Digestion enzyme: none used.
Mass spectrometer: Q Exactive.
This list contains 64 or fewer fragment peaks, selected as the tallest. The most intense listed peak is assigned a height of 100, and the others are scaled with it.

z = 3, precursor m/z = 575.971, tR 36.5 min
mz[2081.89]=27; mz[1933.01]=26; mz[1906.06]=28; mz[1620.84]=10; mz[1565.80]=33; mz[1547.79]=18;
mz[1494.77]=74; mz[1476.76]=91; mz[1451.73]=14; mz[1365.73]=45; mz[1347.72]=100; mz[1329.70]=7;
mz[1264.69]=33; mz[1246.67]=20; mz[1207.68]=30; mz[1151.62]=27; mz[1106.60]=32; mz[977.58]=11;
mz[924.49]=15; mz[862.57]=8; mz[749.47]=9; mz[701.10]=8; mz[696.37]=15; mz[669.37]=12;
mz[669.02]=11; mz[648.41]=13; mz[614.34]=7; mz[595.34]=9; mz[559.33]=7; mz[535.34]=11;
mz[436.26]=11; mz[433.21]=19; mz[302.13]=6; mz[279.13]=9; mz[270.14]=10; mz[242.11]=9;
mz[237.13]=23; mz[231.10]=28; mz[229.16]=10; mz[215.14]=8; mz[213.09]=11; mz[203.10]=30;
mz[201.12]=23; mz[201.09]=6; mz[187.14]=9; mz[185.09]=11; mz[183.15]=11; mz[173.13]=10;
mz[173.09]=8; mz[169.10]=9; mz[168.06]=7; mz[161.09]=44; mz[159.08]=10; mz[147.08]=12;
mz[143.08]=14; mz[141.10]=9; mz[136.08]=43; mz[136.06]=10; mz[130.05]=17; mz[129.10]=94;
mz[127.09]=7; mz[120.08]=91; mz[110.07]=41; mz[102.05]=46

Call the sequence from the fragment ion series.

With m/z 575.971 and charge 3+, the precursor has a neutral mass of 1724.891 Da.

The b ions, taken from the N-terminus, build up from a proton (1.007):
b2 237.13: +236.12 = possibly H + V
b4 436.26: +199.13 = possibly A + K
b5 535.34: +99.08 = V
b6 648.41: +113.07 = L/I
b7 749.47: +101.06 = T
b8 862.57: +113.10 = L/I
b9 977.58: +115.01 = D
b11 1207.68: +230.10 = possibly E + T, or M + V
b12 1264.69: +57.01 = G
b13 1365.73: +101.04 = T
b14 1494.77: +129.04 = E
b15 1565.80: +71.03 = A
Last b ion to whole peptide (MH+, less water): 142.09 = tentatively A + A

Reading, N- to C-terminus: <gap 236.12><gap 199.13>VLTLD<gap 230.10>GTEA<gap 142.09> (unresolved stretches are given as masses). L stands for leucine or isoleucine, which have the same mass.

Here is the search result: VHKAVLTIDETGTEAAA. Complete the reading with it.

236.12: VH, 236.127 by calculation
199.13: KA, 199.132 by calculation
230.10: ET, 230.090 by calculation
142.09: AA, 142.074 by calculation
The whole peptide comes to 1724.894 Da, against 1724.891 measured.

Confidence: 99%
Fragment annotation: imm(E) = 102.05; imm(H) = 110.07; y2-H2O = 143.08; int(TG) = 159.08; y2 = 161.09; int(EA-CO) = 173.09; int(LT-CO) = 187.14; int(EA) = 201.09; int(ET-CO) = 203.10; int(ET-H2O) = 213.09; int(LT) = 215.14; int(ET) = 231.10; b2 = 237.13; int(TEA) = 302.13; b4 = 436.26; b5 = 535.34; b11-H2O²⁺ = 595.34; b6 = 648.41; b7 = 749.47; b8 = 862.57; b9 = 977.58; b10 = 1106.60; b11 = 1207.68; b12-H2O = 1246.67; b12 = 1264.69; b13-H2O = 1347.72; b13 = 1365.73; b14-H2O = 1476.76; b14 = 1494.77; b15-H2O = 1547.79; b15 = 1565.80